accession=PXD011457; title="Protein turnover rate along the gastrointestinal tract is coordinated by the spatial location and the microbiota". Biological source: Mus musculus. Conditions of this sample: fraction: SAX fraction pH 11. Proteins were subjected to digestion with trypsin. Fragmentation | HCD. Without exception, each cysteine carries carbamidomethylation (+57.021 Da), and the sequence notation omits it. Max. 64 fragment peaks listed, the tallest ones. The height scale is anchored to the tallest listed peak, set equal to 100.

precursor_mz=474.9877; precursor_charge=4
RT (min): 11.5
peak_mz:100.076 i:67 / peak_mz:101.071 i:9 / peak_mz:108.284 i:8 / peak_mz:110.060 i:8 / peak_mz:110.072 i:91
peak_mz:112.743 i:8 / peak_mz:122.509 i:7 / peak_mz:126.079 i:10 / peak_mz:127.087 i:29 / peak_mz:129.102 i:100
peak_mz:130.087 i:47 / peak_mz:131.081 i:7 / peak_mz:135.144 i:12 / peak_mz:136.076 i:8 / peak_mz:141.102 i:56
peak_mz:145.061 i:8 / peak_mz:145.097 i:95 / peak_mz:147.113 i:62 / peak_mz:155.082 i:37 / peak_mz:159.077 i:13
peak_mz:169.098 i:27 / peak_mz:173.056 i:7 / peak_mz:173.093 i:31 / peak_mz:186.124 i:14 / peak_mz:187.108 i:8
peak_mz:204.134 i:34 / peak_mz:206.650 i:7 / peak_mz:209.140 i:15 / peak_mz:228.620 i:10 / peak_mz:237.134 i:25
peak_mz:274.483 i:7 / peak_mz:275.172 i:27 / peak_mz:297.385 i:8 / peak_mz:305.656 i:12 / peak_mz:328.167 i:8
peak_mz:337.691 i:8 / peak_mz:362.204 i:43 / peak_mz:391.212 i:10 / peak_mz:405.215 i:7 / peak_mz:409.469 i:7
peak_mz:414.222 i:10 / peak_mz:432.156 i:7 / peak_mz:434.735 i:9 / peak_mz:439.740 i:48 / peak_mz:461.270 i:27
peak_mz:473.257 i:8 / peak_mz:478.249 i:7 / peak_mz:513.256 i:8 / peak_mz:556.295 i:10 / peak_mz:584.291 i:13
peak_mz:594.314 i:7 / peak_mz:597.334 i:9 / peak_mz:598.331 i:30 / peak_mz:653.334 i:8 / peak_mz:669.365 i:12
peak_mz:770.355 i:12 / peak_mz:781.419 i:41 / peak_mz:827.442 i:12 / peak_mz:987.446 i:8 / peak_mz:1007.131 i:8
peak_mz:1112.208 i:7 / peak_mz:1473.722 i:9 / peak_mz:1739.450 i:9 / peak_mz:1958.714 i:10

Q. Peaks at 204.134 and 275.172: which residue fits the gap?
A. That is a gap of 71.038, so it matches alanine (A) (residue mass 71.037).

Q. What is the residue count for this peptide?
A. It has 20 residues.

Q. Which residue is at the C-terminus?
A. Residue: lysine (K).

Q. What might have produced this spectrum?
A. ATANRNQADGAGTAHVSAGK
ID confidence: near certain, 99%

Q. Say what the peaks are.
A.
mz,ion
129.10,y1-18
145.10,a2
110.07,imm H
147.11,y1
130.09,y1-17
362.20,y4
155.08,b2-18
204.13,y2
173.09,b2
598.33,y6
275.17,y3
461.27,y5
237.13,int(HV)
209.14,int(HV-28)
186.12,y2-18
159.08,int(GT)
827.44,y9
305.66,b6-18^2+
669.37,y7
414.22,y9^2+
101.07,imm Q
145.06,int(DG-28)
513.26,int(NRNQ)
187.11,y2-17
405.22,y9-18^2+
173.06,int(DG)
478.25,y11^2+
131.08,int(GT-28)

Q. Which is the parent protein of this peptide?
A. Sickle tail protein (Skt, A2AQ25), residues 601 to 620; the same sequence is also encoded elsewhere (other genes: 1).

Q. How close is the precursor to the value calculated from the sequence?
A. From the calculated m/z, 474.9872, an error of +1.0 ppm follows.

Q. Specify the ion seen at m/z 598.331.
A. m/z 598.331 = y6; the last 6 residues (HVSAGK), charge 1+.

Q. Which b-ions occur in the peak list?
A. b2.